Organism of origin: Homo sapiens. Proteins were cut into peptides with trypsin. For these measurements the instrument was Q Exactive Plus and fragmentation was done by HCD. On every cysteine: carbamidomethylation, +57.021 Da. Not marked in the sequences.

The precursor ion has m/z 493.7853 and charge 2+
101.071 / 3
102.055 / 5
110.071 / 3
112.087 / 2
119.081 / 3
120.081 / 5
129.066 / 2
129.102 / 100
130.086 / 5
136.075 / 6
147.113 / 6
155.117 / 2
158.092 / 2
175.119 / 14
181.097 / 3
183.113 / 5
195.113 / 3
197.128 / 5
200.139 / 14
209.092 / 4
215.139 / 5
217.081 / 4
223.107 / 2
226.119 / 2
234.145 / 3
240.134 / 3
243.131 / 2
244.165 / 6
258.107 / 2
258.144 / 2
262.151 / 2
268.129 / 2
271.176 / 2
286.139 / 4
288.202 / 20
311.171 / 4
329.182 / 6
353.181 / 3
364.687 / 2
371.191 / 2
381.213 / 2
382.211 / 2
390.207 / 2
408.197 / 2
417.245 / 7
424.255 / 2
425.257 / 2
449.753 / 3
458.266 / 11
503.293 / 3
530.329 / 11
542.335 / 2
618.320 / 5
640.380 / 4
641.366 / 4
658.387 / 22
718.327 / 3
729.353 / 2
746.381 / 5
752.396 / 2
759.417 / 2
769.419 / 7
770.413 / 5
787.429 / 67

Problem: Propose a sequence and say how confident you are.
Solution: AKEQLEIR (high)

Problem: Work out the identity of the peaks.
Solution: 101.071: imm(Q) | 102.055: imm(E) | 112.087: imm(R-NH3) | 158.092: y1-NH3+ | 175.119: y1+ | 183.113: b2-NH3+ | 200.139: b2+ | 240.134: int. KE-H2O | 258.107: int. EQ | 258.144: int. KE | 271.176: y2-NH3+ | 288.202: y2+ | 311.171: b3-H2O+ | 329.182: b3+ | 353.181: int. EQL-H2O | 371.191: int. EQL | 417.245: y3+ | 449.753: y7-NH3++ | 458.266: y7++ | 530.329: y4+ | 640.380: y5-H2O+ | 641.366: y5-NH3+ | 658.387: y5+ | 769.419: y6-H2O+ | 787.429: y6+

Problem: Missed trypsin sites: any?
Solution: The enzyme failed to cut after K2, giving a count of 1.

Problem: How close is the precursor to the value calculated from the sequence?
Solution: The m/z calculates to 493.7851, so the error is +0.4 ppm.

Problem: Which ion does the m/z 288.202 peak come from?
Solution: The peak at m/z 288.202 is the ion y2+, which here means the last 2 residues (IR), charge 1+.

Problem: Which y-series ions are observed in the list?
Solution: y1, y2, y3, y4, y5, y6 and y7.